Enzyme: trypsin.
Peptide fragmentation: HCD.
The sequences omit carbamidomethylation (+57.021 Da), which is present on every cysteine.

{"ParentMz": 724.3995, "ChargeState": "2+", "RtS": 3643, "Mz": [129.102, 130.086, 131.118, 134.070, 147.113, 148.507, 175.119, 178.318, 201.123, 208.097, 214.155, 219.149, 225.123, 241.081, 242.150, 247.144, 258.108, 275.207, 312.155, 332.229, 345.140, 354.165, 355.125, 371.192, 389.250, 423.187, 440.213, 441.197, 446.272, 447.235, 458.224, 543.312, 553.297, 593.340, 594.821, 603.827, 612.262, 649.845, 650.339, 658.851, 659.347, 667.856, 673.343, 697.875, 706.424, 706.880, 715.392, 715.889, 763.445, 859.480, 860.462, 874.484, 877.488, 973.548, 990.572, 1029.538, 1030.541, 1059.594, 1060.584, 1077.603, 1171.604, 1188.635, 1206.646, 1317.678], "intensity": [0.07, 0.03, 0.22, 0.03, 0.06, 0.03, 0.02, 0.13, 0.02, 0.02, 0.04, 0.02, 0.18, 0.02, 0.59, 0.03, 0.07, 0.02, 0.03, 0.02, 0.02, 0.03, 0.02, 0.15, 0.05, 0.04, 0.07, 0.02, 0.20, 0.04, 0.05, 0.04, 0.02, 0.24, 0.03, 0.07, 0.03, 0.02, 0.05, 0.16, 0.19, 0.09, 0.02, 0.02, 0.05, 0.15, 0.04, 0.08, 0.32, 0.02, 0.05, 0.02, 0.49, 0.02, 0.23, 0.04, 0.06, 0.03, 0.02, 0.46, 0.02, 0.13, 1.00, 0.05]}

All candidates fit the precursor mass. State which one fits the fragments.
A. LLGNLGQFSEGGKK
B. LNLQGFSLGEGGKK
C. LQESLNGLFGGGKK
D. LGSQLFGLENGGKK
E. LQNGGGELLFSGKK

Answer: C (LQESLNGLFGGGKK). Matches (b and y ions) = 5 for A, 5 for B, 17 for C, 5 for D and 8 for E.

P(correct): 99%
Annotation: 1206.646 (y12) | 242.150 (b2) | 877.488 (y9) | 1077.603 (y11) | 763.445 (y8) | 593.340 (y6) | 990.572 (y10) | 446.272 (y5) | 659.347 (y13-NH3^2+) | 225.123 (b2-NH3) | 658.851 (y13-H2O^2+) | 371.192 (b3) | 1188.635 (y12-H2O) | 667.856 (y13^2+) | 715.889 (precursor-NH3^2+) | 603.827 (y12^2+) | 440.213 (b4-H2O) | 258.108 (QE internal) | 129.102 (y1-H2O) | 147.113 (y1) | 458.224 (b4) | 706.424 (y7) | 389.250 (y4) | 1317.678 (y13-NH3) | 860.462 (y9-NH3) | 214.155 (a2) | 715.392 (precursor-H2O^2+) | 594.821 (y12-H2O^2+) | 354.165 (b3-NH3) | 130.086 (y1-NH3) | 1059.594 (y11-H2O) | 1060.584 (y11-NH3) | 973.548 (y10-NH3) | 553.297 (b5-H2O) | 345.140 (QES internal) | 332.229 (y3) | 441.197 (b4-NH3) | 275.207 (y2) | 201.123 (SL internal)